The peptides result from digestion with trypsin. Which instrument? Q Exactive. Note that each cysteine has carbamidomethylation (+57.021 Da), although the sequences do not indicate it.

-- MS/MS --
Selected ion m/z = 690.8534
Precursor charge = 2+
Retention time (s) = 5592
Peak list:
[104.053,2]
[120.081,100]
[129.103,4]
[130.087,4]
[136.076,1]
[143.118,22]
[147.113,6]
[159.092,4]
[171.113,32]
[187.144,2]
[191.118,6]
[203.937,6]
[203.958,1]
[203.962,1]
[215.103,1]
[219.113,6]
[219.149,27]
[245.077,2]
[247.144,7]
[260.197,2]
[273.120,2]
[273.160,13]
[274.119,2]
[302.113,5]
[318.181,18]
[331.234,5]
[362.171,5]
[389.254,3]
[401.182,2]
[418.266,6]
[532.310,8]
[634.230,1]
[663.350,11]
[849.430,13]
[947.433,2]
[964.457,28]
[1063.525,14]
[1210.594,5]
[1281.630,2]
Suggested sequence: VAFVDWMNSALK - firm, 99%
PTMs: none; Elemental formula: C64H97N15O17S; Monoisotopic mass: 1379.6908 Da; Precursor mass error: +1.1 ppm; Matched intensity: 92%; Cleavages seen: 11 of 11; Neutral mass: 1379.692 Da; Stretches of unproven order: none
Assigned peaks: 104.053: immonium M | 120.081: immonium F | 129.103: y1-H2O | 130.087: y1-NH3 | 143.118: a2 | 147.113: y1 | 159.092: immonium W | 171.113: b2 | 191.118: int AF-CO | 215.103: int VD | 219.113: int AF | 219.149: int FV-CO | 247.144: int FV | 260.197: y2 | 273.120: int NSA | 274.119: int DW-CO | 302.113: int DW | 318.181: b3 | 331.234: y3 | 362.171: int FVD | 401.182: int VDW | 418.266: y4 | 532.310: y5 | 663.350: y6 | 849.430: y7 | 947.433: y8-NH3 | 964.457: y8 | 1063.525: y9 | 1210.594: y10 | 1281.630: y11